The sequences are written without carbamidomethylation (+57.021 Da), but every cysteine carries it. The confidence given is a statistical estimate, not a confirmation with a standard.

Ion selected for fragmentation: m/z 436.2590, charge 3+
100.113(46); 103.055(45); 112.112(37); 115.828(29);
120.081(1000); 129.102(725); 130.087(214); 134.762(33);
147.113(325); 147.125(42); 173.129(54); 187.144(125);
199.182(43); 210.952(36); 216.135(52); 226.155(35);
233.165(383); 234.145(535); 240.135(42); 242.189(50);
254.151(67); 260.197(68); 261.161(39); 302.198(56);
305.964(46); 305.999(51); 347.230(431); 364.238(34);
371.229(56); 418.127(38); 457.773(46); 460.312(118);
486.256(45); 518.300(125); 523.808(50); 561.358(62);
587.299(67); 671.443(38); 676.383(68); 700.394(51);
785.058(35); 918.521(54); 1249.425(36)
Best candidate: FIKEIDTLLSK (confidence 99%)
Modified residues: none
Molecular formula: C61H103N13O18
Error: +0.6 ppm
Share of listed intensity explained: 77%
From protein: Ribosome-recycling factor (frr, Q185S5)
Residues: 167-177
Order not fixed by the main ion series: F1-I2
Fragment ions: 120.08: F immonium; 129.10: y1-H2O; 130.09: y1-NH3; 147.11: y1; 216.14: y2-H2O; 233.17: a2; 234.15: y2; 261.16: b2; 347.23: y3; 371.23: int IKE; 460.31: y4; 486.26: int KEID; 518.30: b4; 523.81: y9²⁺; 561.36: y5; 676.38: y6; 918.52: y8

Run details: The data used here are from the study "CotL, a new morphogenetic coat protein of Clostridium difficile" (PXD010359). Sample organism: Clostridioides difficile 630. Sample conditions: strain: 630; material: spores; extract: total spore proteins, urea 8 M. Proteins were digested with trypsin. How were the spectra acquired? On Q Exactive HF, using HCD.